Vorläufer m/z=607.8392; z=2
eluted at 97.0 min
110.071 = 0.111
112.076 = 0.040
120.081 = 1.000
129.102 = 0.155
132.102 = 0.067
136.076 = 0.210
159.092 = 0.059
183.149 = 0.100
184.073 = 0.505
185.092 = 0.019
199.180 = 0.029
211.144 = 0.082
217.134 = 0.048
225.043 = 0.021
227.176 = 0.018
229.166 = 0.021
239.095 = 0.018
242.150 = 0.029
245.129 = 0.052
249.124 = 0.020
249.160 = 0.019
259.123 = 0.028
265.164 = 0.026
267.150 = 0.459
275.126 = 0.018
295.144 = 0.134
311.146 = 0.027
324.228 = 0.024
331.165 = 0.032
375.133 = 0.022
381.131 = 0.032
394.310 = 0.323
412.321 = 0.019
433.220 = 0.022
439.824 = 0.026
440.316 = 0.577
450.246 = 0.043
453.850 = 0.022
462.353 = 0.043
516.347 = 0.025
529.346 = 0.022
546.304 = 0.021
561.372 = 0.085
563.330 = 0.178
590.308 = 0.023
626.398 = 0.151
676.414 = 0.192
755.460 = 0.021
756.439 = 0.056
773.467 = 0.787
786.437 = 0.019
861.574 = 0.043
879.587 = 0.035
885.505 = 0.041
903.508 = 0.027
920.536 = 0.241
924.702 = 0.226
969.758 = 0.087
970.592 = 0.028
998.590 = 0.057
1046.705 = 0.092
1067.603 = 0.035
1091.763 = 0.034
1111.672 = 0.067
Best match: FFFPLLQRF (prob. 99%)
Modified residues: none
Monoisotopic mass: 1213.6648 Da
Intensity explained: 50%
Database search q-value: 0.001
From protein: Telomere length regulation protein TEL2 homolog (TELO2, Q9Y4R8)
Organism: Homo sapiens
Residues the ladder does not order: Q7-F9
Explained peaks: 120.08 (Imm-F); 183.15 (int PL-CO); 199.18 (int LL-CO); 211.14 (int PL); 217.13 (int FP-CO); 227.18 (int LL); 242.15 (int LQ); 245.13 (int FP); 267.15 (a2); 295.14 (b2); 324.23 (int PLL); 433.22 (y3-NH3); 450.25 (y3); 546.30 (y4-NH3); 563.33 (y4); 676.41 (y5); 756.44 (y6-NH3); 773.47 (y6); 903.51 (y7-NH3); 920.54 (y7); 1067.60 (y8)

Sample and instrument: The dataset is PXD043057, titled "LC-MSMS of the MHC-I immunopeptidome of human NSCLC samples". Source organism: Homo sapiens. Sample conditions: material: lung tumor tissue; clinical group: non-small cell lung carcinoma; extract: MHC class I immunoprecipitation (W6/32), eluted peptides. The peptides were analyzed without enzymatic digestion. MS used: orbitrap.